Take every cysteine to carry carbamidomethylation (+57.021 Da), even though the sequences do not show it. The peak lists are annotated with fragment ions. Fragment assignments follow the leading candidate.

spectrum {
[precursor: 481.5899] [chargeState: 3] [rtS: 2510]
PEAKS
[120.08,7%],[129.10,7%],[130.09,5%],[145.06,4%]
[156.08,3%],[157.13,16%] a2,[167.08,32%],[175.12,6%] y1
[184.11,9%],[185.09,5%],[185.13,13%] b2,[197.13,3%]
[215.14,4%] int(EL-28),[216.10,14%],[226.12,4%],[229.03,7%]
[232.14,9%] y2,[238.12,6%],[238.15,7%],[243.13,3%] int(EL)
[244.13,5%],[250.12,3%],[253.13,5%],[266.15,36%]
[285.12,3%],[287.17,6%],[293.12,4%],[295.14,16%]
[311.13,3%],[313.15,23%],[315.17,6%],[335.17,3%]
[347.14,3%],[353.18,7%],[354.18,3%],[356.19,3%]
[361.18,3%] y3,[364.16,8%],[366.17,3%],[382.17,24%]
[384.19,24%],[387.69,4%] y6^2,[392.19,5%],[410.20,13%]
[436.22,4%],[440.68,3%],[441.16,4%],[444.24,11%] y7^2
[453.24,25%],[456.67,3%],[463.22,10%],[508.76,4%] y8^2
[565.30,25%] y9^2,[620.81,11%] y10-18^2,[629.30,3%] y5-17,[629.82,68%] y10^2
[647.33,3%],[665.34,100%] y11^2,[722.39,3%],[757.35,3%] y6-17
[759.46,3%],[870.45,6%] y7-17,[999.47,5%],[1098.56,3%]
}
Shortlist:
#1 IAELEIQREEGR | secure
Formula: C60H103N19O22; Precursor error: -3.2 ppm; Matched intensity: 43%; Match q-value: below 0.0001; Neutral mass: 1441.748 Da; Residues the ladder does not order: Q7-E9

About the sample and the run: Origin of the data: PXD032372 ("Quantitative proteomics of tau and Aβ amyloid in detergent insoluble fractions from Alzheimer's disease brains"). Sample: Homo sapiens. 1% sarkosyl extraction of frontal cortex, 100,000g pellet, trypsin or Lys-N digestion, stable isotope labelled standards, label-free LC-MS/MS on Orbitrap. Sample conditions: material: frontal cortex; clinical group: Alzheimer's disease. Digested with trypsin. Instrument: Orbitrap Eclipse, HCD.